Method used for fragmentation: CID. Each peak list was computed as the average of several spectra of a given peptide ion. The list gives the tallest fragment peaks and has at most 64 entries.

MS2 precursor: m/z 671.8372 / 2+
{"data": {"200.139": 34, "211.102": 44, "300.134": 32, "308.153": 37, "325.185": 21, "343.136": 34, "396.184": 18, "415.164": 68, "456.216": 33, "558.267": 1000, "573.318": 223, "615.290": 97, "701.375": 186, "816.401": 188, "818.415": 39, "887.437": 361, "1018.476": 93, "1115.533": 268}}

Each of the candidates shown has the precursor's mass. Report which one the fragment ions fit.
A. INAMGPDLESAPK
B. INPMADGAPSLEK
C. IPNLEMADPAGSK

Choose B, INPMADGAPSLEK. Per candidate, the matched b and y ions number 3 for A, 9 for B and 3 for C.

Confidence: firm
Fragment ions:
mz,ion
200.14,a2
300.13,int(PMA)
308.15,b3-NH3
325.19,b3
343.14,int(NPM)
415.16,int(PMAD)
558.27,y11 2+
573.32,y5
615.29,y12 2+
701.38,y7
816.40,y8
887.44,y9
1018.48,y10
1115.53,y11